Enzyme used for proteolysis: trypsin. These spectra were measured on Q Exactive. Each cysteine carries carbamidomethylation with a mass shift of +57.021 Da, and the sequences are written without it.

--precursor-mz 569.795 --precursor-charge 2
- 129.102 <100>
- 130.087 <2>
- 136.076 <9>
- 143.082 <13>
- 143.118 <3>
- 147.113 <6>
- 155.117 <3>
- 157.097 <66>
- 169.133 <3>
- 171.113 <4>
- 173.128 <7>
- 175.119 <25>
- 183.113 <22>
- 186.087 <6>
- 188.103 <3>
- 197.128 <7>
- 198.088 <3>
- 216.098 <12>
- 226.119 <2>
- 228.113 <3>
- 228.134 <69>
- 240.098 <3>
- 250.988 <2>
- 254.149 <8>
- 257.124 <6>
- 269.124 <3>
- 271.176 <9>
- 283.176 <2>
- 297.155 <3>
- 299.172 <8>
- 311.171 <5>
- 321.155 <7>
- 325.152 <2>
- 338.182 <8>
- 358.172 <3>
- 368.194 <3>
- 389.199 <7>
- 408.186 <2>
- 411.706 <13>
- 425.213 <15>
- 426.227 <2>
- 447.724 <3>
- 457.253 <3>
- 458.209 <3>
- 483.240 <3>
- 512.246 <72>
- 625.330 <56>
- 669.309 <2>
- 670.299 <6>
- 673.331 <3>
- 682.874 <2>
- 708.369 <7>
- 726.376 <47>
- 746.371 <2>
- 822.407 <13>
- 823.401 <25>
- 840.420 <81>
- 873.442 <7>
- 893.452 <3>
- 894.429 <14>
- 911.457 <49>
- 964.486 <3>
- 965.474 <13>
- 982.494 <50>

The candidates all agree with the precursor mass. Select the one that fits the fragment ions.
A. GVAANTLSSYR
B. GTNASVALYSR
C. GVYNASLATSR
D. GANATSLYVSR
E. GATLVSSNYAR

A.

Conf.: 0.99
Fragment annotation: 129.102 a2+; 136.076 Imm-Y; 143.082 int AA; 143.118 int VA-CO; 157.097 b2+; 171.113 int VA; 175.119 y1+; 186.087 int AN; 188.103 int NT-CO; 198.088 int NT-H2O; 216.098 int NT; 228.134 b3+; 257.124 int AAN; 271.176 a4+; 299.172 b4+; 321.155 y2-NH3+; 338.182 y2+; 358.172 int AANT; 389.199 int TLSS; 408.186 y3-NH3+; 411.706 y7-H2O++; 425.213 y3+; 483.240 y9-NH3++; 512.246 y4+; 625.330 y5+; 708.369 y6-H2O+; 726.376 y6+; 822.407 y7-H2O+; 823.401 y7-NH3+; 840.420 y7+; 893.452 y8-H2O+; 894.429 y8-NH3+; 911.457 y8+; 965.474 y9-NH3+; 982.494 y9+